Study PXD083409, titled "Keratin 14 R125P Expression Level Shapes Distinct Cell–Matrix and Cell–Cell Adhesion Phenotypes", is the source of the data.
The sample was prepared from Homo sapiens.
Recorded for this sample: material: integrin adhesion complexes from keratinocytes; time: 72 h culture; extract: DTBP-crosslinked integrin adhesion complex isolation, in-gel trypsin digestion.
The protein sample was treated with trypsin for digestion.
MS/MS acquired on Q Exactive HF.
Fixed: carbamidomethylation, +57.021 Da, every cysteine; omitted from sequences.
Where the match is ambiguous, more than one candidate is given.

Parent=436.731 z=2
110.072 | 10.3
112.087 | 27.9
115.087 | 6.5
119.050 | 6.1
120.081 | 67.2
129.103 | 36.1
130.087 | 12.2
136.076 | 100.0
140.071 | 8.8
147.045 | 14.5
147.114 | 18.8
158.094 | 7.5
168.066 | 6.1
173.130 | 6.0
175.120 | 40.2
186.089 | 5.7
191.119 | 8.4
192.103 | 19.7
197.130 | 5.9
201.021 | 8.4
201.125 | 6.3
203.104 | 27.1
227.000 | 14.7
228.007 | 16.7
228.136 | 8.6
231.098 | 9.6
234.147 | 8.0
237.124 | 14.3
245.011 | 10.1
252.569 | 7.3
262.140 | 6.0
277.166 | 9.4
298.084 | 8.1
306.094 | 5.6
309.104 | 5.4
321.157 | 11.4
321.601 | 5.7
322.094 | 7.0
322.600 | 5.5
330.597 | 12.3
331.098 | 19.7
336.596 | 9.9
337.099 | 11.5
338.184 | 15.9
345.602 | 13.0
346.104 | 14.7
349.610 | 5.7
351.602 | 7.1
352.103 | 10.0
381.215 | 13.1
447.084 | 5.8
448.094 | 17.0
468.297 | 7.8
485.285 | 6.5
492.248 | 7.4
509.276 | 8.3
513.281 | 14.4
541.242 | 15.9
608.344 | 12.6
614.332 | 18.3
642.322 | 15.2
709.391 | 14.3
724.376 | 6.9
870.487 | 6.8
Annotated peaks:
147.11,y(1) +K
234.15,y(2) +S
381.22,y(3) +F
509.28,y(4) +Q
608.34,y(5) +V
709.39,y(6) +T
492.25,b(4)
129.10,y(1)-H2O
130.09,y(1)-NH3
237.12,a(2)
120.08,F immonium
136.08,Y immonium
Best hit: YTVQFSK [very high, 99%]
Theoretical neutral mass: 871.4440 Da | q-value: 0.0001 | Protein match: Cell division cycle and apoptosis regulator protein 1 (CCAR1, Q8IX12) | Taxon: Homo sapiens | Residues whose order the peaks leave open: none